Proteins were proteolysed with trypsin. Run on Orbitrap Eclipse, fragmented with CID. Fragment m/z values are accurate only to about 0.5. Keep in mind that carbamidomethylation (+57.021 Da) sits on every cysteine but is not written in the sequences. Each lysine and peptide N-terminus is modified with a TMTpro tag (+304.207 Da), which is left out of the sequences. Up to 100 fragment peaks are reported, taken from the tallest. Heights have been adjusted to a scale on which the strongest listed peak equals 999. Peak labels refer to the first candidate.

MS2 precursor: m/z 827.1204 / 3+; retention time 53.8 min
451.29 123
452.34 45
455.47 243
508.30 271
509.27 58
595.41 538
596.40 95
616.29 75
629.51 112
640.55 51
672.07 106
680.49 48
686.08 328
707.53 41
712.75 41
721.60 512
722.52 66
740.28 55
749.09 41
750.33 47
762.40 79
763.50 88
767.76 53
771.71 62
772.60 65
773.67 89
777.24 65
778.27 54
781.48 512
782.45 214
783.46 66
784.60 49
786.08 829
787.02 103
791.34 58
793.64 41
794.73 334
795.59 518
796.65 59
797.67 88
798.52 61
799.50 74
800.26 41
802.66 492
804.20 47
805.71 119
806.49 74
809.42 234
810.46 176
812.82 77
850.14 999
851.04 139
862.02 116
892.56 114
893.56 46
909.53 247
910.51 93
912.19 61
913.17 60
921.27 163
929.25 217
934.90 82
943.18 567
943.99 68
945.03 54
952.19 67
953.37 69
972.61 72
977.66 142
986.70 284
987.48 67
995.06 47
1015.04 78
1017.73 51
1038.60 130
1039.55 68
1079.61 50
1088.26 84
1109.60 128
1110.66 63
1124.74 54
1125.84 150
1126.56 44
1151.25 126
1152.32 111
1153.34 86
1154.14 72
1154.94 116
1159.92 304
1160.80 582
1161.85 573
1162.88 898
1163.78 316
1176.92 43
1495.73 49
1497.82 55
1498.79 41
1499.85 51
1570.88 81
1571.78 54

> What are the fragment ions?
451.29 = y1, 508.30 = y2, 595.41 = y3, 781.48 = y4, 909.53 = y5, 1038.60 = y6, 1109.60 = y7, 629.51 = b6++, 686.08 = b7++, 721.60 = b8++, 850.14 = b10++, 943.18 = b11++, 986.70 = b12++, 1015.04 = b13++, 763.50 = y4-H2O, 1079.61 = b5-H2O, 977.66 = b12-H2O++, 455.47 = b3++ or y5++, 786.08 = y11++ or b9++, 892.56 = b3-NH3 or y5-NH3, 1570.88 = b9 or y11, 452.34 = y1 isotope, 509.27 = y2 isotope, 596.40 = y3 isotope, 782.45 = y4 isotope, 910.51 = y5 isotope, 1039.55 = y6 isotope, 1110.66 = y7 isotope

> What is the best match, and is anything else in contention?
  GKDTSCLAEQWSGK | 99%

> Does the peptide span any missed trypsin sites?
1 altogether: after K2.

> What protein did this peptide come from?
Protein canopy homolog 3 (CNPY3, Q9BT09), residues 201 to 214.